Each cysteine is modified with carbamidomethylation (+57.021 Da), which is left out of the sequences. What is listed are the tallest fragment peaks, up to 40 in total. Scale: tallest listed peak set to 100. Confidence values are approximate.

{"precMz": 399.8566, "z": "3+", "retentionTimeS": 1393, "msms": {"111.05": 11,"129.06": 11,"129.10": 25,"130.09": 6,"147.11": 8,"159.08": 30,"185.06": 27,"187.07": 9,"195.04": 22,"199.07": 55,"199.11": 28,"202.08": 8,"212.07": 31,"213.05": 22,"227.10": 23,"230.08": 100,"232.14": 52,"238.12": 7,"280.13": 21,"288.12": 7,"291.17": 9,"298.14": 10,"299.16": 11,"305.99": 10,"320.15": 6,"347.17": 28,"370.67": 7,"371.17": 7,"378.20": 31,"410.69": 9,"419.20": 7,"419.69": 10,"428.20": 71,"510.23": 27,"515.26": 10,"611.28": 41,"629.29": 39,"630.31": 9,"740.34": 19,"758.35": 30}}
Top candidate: DNLPENHSGSK
Est. probability: 0.99
PTMs: none; Elemental formula: C48H76N16O20; Monoisotopic mass: 1196.5422 Da; Intensity explained: 56%; Bond coverage: 8 of 10; Protein match: Alsin (ALS2, Q96Q42); Location: 647-657; Observed mass: 1196.548 Da
Ions assigned: 129.10 is y1-H2O | 130.09 is y1-NH3 | 147.11 is y1 | 199.11 is internal PE-CO | 202.08 is a2 | 212.07 is b2-H2O | 213.05 is b2-NH3 | 227.10 is internal PE | 230.08 is b2 | 291.17 is y3 | 370.67 is y7-H2O++ | 371.17 is y7-NH3++ | 378.20 is y4 | 410.69 is b7++ | 419.20 is y8-H2O++ | 419.69 is y8-NH3++ | 428.20 is y8++ | 515.26 is y5 | 629.29 is y6 | 740.34 is y7-H2O | 758.35 is y7

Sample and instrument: The sample analysed here came from Homo sapiens. The fragments were produced by HCD.